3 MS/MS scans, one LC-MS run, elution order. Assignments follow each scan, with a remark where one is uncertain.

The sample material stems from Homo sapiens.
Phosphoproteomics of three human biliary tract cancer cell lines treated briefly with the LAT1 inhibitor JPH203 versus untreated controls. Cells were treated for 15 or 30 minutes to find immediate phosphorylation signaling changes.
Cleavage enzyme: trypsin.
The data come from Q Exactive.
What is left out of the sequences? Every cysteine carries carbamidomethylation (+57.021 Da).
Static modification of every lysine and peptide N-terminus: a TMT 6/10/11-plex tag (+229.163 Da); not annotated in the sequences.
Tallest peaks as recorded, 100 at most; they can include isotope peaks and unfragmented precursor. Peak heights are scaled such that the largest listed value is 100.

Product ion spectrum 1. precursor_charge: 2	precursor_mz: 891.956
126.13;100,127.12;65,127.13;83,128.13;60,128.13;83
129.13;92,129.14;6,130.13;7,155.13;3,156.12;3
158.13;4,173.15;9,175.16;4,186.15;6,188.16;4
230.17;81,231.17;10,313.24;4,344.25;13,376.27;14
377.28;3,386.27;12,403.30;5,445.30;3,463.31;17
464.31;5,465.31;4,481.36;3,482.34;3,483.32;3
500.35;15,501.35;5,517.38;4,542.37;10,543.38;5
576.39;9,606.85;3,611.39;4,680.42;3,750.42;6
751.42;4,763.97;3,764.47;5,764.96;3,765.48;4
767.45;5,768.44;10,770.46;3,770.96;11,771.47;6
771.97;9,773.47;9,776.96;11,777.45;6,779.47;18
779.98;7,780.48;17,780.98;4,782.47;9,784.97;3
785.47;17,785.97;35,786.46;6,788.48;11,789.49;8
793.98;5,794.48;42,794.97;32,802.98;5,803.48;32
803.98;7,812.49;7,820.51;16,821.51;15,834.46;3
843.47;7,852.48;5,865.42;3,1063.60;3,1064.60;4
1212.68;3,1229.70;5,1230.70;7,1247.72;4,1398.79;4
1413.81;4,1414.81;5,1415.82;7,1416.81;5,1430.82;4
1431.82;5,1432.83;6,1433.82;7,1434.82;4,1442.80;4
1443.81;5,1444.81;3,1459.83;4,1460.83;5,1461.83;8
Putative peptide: RRS[+79.9663]SS[+79.9663]PFLSK - tentative / RRSS[+79.9663]S[+79.9663]PFLSK - doubtful / RRS[+79.9663]S[+79.9663]SPFLSK - doubtful
Same sequence; the site is what is uncertain.
From protein: Cyclin-dependent kinase 12 (CDK12, Q9NYV4)
Fragment ions (top candidate):
- 126.13: reporter
- 127.12: reporter
- 127.13: reporter
- 128.13: reporter
- 128.13: reporter
- 129.13: reporter
- 129.14: reporter
- 130.13: reporter
- 230.17: tag ion
- 231.17: tag ion 13C
- 376.27: y1
- 377.28: y1 13C
- 386.27: b1
- 445.30: y2-H2O
- 463.31: y2
- 464.31: y2 13C
- 542.37: b2
- 543.38: b2 13C
- 576.39: y3
- 611.39: b3-H3PO4
- 803.48: y5-NH3
- 820.51: y5
- 821.51: y5 13C
- 865.42: b5-H3PO4

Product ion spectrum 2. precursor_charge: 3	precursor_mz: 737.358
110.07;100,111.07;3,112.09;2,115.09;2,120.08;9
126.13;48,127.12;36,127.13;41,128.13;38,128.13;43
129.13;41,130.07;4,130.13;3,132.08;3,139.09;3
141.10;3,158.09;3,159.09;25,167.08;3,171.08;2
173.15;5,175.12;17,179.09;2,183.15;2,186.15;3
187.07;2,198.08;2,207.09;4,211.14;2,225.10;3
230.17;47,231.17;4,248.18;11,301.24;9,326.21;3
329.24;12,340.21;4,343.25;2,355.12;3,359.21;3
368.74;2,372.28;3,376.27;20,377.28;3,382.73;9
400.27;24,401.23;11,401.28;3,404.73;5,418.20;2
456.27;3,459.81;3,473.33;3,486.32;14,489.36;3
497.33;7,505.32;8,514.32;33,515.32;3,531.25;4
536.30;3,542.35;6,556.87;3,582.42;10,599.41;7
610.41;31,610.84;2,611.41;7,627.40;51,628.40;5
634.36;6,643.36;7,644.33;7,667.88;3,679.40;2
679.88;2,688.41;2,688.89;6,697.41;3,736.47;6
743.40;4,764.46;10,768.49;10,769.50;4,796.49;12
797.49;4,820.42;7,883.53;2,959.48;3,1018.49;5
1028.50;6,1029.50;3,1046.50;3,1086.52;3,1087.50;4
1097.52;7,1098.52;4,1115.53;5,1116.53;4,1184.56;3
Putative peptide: VAPLWHS[+79.9663]SSEVISM[+15.9949]ADR - tentative / VAPLWHSSS[+79.9663]EVISM[+15.9949]ADR - doubtful / VAPLWHSS[+79.9663]SEVISM[+15.9949]ADR - doubtful / VAPLWHSSSEVIS[+79.9663]M[+15.9949]ADR - doubtful
Same sequence; the site is what is uncertain.
From protein: Signal-induced proliferation-associated 1-like protein 1 (SIPA1L1, O43166)
Fragment ions (top candidate):
- 110.07: imm H
- 111.07: imm H 13C
- 112.09: imm R-NH3
- 126.13: reporter
- 127.12: reporter
- 127.13: reporter
- 128.13: reporter
- 128.13: reporter
- 129.13: reporter
- 130.13: reporter
- 158.09: y1-NH3
- 159.09: imm W
- 175.12: y1
- 230.17: tag ion
- 231.17: tag ion 13C
- 301.24: a1
- 329.24: b1
- 372.28: a2
- 400.27: b2
- 401.28: b2 13C
- 497.33: b3
- 531.25: y5-CH4SO
- 582.42: a4
- 610.41: b4
- 611.41: b4 13C
- 644.33: y6-CH4SO
- 743.40: y7-CH4SO
- 768.49: a5
- 769.50: a5 13C
- 796.49: b5
- 797.49: b5 13C
- 959.48: y9-CH4SO

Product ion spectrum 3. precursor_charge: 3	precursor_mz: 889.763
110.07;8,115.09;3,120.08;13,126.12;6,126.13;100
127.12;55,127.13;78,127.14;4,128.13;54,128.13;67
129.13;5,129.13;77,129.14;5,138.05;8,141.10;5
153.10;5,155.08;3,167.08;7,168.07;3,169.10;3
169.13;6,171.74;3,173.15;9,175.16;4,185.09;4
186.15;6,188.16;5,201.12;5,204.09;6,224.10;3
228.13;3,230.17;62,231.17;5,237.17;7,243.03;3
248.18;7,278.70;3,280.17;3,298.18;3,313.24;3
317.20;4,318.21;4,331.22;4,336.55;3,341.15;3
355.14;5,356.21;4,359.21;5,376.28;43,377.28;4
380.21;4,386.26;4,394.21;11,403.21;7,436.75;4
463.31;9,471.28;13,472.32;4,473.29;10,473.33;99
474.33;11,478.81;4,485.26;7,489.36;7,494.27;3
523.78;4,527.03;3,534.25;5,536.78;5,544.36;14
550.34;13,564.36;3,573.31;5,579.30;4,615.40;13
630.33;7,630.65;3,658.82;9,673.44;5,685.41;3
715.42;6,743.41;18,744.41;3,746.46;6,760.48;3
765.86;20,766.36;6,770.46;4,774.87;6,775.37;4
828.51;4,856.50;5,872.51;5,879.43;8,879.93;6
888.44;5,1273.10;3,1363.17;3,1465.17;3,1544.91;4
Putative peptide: TGT[+79.9663]CRIS[+79.9663]MSEVDLNVAAPK - leaning / TGT[+79.9663]CRISMS[+79.9663]EVDLNVAAPK - doubtful
Same sequence; the site is what is uncertain.
From protein: Neuroblast differentiation-associated protein AHNAK (AHNAK, Q09666)
Fragment ions (top candidate):
- 126.12: reporter
- 126.13: reporter
- 127.12: reporter
- 127.13: reporter
- 127.14: reporter
- 128.13: reporter
- 128.13: reporter
- 129.13: reporter
- 129.13: reporter
- 129.14: reporter
- 230.17: tag ion
- 231.17: tag ion 13C
- 237.17: y2^2
- 331.22: b1
- 376.28: y1
- 377.28: y1 13C
- 394.21: b5-H3PO4^2
- 471.28: b3-H3PO4
- 473.33: y2
- 474.33: y2 13C
- 534.25: b7-H3PO4^2
- 544.36: y3
- 615.40: y4
- 828.51: y6